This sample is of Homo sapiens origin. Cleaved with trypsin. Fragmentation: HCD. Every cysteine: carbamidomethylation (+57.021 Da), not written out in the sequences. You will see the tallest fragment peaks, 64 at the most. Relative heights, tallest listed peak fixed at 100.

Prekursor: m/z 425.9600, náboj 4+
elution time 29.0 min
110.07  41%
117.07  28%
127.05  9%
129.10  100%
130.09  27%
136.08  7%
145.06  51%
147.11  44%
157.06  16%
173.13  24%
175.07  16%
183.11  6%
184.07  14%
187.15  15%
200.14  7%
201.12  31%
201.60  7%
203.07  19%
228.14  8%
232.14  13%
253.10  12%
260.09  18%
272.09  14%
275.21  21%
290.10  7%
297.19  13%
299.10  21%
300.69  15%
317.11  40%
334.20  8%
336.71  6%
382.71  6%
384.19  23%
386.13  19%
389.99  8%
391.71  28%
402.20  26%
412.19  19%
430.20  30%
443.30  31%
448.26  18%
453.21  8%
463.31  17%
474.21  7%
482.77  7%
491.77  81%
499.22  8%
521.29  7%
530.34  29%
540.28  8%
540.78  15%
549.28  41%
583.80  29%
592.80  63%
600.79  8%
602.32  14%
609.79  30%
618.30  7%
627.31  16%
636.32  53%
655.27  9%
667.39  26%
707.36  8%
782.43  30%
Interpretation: GSGDISSDSIDHSPAKK 99%
Precursor mass error: +5.6 ppm | Intensity explained: 83% | Cleavages seen: 13 of 16 | Protein: Histone-lysine N-methyltransferase SUV39H2 (SUV39H2, Q9H5I1) | Position in protein: 376-392 | Precursor neutral mass: 1699.811 Da
Fragment assignments:
immonium H	110.07
a2	117.07
b2-H2O	127.05
y1-H2O	129.10
y1-NH3	130.09
b2	145.06
y1	147.11
internal-SS-H2O	157.06
internal-IS-CO	173.13
internal-SS	175.07
internal-IS-H2O	183.11
b3-H2O	184.07
internal-AK	200.14
internal-IS	201.12
internal-SD	203.07
internal-DH	253.10
internal-SGD	260.09
internal-SSD-H2O	272.09
y2	275.21
internal-SSD	290.10
internal-PAK	297.19
b4-H2O	299.10
b4	317.11
y6++	334.20
y7-H2O++	382.71
y7++	391.71
a5	402.20
b5-H2O	412.19
b5	430.20
y4	443.30
y8++	448.26
internal-SIDH	453.21
y9-H2O++	482.77
y9++	491.77
b6-H2O	499.22
y5	530.34
y10-H2O++	540.28
y10-NH3++	540.78
y10++	549.28
y11-H2O++	583.80
y11++	592.80
y12-H2O++	627.31
y12++	636.32
y6	667.39
y7	782.43